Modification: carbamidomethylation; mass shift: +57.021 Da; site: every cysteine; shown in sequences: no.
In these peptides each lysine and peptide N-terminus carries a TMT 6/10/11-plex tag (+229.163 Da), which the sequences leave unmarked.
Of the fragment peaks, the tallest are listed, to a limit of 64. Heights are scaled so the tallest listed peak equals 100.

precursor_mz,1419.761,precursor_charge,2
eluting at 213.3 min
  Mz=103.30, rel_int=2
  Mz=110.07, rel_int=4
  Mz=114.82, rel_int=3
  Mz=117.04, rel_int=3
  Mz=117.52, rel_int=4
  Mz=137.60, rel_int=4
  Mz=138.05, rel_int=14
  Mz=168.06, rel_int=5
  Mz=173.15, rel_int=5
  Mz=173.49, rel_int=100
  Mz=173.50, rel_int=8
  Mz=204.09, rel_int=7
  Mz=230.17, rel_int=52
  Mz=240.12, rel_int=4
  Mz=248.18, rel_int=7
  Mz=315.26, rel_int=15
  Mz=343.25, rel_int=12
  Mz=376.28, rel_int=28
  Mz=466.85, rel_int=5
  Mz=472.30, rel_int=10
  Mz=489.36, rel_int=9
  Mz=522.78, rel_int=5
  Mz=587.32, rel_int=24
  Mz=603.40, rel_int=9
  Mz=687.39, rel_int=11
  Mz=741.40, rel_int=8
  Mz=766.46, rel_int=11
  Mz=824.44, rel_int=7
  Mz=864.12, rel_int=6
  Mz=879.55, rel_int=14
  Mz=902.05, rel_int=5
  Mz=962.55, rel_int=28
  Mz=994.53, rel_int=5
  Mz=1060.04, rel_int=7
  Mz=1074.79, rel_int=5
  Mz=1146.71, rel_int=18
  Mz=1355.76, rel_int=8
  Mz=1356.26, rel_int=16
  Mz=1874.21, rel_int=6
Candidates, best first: {"IEDM(ox)AM(ox)LTFLHEPAVLYNLK": "90%"}
Modifications: oxidation on M4 and oxidation on M6
Molecular formula: C124[13C]8H210N26[15N]2O36S2
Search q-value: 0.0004
Matched peaks:
ion	m/z
y1	376.28
y2	489.36
y3	603.40
y4	766.46
y5	879.55
y8	1146.71
b1	343.25
b2	472.30
b3	587.32
b5-CH4SO	741.40
a1	315.26
imm. H	110.07
intact tag	230.17

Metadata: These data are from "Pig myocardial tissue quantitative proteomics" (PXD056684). The sample under study is from Sus scrofa domesticus. Recorded for this sample: strain: Large White; material: myocardial tissue. Proteolysis was carried out with trypsin. Mass spectrometer: Orbitrap Fusion. Fragmentation method: HCD.